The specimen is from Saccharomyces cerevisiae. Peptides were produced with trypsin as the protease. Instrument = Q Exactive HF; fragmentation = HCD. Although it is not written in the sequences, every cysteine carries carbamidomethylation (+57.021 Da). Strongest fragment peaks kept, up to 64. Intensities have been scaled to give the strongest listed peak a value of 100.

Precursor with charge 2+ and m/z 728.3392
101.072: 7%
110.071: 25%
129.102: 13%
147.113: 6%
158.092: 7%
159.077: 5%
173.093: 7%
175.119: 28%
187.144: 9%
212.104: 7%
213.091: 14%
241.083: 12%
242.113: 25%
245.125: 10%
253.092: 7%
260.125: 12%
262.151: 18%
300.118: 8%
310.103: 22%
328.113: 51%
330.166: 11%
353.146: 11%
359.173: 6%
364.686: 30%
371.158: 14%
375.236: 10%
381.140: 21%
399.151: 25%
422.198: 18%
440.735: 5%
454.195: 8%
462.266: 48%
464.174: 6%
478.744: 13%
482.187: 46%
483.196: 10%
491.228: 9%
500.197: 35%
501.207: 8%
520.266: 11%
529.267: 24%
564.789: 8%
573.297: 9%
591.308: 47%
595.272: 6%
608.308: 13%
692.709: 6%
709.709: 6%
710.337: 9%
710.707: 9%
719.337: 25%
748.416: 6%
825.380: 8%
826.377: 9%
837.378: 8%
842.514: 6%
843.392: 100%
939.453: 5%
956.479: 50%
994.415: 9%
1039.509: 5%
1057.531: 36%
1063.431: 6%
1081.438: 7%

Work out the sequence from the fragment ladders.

At charge 2+, a precursor m/z of 728.3392 gives a neutral mass of 1454.664 Da.

y series, C-terminal end first, starting from the mass of water plus a proton (19.018):
y1 175.119: +156.101 = R
y2 262.151: +87.032 = S
y3 375.236: +113.085 = L/I
y4 462.266: +87.030 = S
y5 591.308: +129.042 = E
y7 843.392: +252.084 = a gap (could be D + H, in either order)
y8 956.479: +113.087 = L/I
y9 1057.531: +101.052 = T
Interval from the last y ion to the full peptide (MH+): 398.14 = unidentified residues

b-ion ladder, read starting at the N-terminus, from a single proton (1.007):
b(n) 241.083: +240.076 = unidentified residues
b(n) 328.113: +87.030 = S
b(n) 399.151: +71.038 = A
b(n) 500.197: +101.046 = T
b(n) 994.415: +494.218 = unidentified residues
b(n) 1081.438: +87.023 = S
The gap from the last b ion to the whole peptide (MH+, less water) is 356.22, which corresponds to unidentified residues

Partial sequence: [240.076]SATL[252.084]ESLSR. Leu and Ile weigh the same, so both are written L.

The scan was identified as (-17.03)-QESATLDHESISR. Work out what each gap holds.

- (-17.03)-QE: calculated 240.075, observed 240.076
- DH: calculated 252.086, observed 252.084
Its calculated mass is 1454.664 Da, and the precursor gives 1454.664.

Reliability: 99%
Matched peaks: y7 = 843.392, b3 = 328.113, y8 = 956.479, y4 = 462.266, y5 = 591.308, b5-H2O = 482.187, y9 = 1057.531, b5 = 500.197, y6++ = 364.686, y1 = 175.119, int SAT-H2O = 242.113, b4 = 399.151, precursor-H2O++ = 719.337, immonium H = 110.071, y9++ = 529.267, b3-H2O = 310.103, b4-H2O = 381.140, y7++ = 422.198, y2 = 262.151, a2 = 213.091, a4 = 371.158, y8++ = 478.744, y11++ = 608.308, b2 = 241.083, int SAT = 260.125, int TLD = 330.166, y9-H2O++ = 520.266, y2-NH3 = 245.125, y3 = 375.236, y5-H2O = 573.297, y7-NH3 = 826.377, b9 = 994.415, a3 = 300.118, y10++ = 564.789, y7-H2O = 825.380, y1-NH3 = 158.092, immonium Q = 101.072, int AT = 173.093, int DH = 253.092, b10 = 1081.438, b6-H2O = 595.272, b10-H2O = 1063.431, y9-H2O = 1039.509, int SA = 159.077, y8-NH3 = 939.453